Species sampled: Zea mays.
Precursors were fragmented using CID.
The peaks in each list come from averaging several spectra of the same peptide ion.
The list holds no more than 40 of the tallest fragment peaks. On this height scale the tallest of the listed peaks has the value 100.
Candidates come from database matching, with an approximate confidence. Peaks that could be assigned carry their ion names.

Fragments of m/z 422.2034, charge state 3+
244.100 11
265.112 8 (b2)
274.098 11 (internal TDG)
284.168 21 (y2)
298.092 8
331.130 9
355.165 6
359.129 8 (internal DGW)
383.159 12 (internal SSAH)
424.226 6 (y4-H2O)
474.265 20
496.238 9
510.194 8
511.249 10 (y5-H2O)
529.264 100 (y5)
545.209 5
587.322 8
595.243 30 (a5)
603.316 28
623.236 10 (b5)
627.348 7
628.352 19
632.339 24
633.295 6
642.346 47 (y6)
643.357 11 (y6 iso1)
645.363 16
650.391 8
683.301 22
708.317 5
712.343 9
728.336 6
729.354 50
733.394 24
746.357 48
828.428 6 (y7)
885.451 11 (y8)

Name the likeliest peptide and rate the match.
YTDGWLSSAHK - confident

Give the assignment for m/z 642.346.
The peak at m/z 642.346 comes from y6, that is, the last 6 residues (LSSAHK), charge 1+.

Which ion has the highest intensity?
That's y5 at m/z 529.264, in other words the last 5 residues (SSAHK), charge 1+.

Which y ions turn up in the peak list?
y2, y5, y6, y7 and y8.

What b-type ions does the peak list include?
b2 and b5.